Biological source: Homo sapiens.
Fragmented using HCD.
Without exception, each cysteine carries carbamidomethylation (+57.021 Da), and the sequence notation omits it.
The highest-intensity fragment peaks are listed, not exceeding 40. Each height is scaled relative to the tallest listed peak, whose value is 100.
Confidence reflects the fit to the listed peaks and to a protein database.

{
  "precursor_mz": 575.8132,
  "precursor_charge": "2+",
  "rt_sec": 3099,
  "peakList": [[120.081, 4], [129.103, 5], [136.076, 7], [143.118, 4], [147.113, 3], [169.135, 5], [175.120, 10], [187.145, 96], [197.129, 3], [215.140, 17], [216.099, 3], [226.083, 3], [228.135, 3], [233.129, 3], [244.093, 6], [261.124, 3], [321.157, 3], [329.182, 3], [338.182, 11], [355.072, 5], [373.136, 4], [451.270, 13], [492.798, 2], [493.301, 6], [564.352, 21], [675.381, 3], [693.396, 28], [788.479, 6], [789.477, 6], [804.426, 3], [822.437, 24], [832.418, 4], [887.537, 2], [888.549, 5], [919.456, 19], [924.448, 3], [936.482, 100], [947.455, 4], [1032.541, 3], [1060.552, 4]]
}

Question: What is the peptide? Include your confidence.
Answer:
- TLNEELLYR [confident, 99%]

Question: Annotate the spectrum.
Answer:
| m/z | ion |
|---|---|
| 136.076 | Imm-Y |
| 175.120 | y1 |
| 187.145 | a2 |
| 197.129 | b2-H2O |
| 215.140 | b2 |
| 216.099 | internal NE-CO |
| 226.083 | internal NE-H2O |
| 228.135 | internal LN |
| 244.093 | internal NE |
| 321.157 | y2-NH3 |
| 329.182 | b3 |
| 338.182 | y2 |
| 373.136 | internal NEE |
| 451.270 | y3 |
| 564.352 | y4 |
| 675.381 | y5-H2O |
| 693.396 | y5 |
| 804.426 | y6-H2O |
| 822.437 | y6 |
| 919.456 | y7-NH3 |
| 936.482 | y7 |
| 1032.541 | y8-NH3 |

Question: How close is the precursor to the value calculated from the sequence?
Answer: The expected m/z is 575.8088, making the error +7.7 ppm.

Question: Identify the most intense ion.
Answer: The peak at m/z 936.482 belongs to y7, i.e. the last 7 residues (NEELLYR), charge 1+.

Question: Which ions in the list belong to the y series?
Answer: y1, y2, y3, y4, y5, y6 and y7.

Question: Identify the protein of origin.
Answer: Calpain-8 (CAPN8, A6NHC0), residues 115 to 123.